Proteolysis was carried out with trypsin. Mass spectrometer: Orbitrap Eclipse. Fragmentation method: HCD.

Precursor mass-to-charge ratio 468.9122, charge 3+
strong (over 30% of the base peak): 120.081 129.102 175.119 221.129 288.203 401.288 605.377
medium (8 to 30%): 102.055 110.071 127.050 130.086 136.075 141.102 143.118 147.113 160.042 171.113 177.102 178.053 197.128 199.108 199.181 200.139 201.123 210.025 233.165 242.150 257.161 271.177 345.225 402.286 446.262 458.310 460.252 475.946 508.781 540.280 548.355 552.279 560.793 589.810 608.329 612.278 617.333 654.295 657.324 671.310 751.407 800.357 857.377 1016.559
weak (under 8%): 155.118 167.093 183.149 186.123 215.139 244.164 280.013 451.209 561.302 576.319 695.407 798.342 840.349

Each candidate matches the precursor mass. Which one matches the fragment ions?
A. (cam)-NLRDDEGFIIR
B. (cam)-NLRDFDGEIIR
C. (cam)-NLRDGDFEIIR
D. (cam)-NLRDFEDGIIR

A. Matches (b and y ions) = 11 for A, 6 for B, 6 for C and 7 for D.

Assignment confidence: 90%
Fragment annotation:
102.055  imm. E
120.081  imm. F
175.119  y1
221.129  b3(2+)
257.161  a2
271.177  y2-17
288.203  y2
401.288  y3
548.355  y4
552.279  y9-17(2+)
560.793  y9(2+)
605.377  y5
608.329  y10-18(2+)
617.333  y10(2+)
671.310  b5
800.357  b6
840.349  b7-17
857.377  b7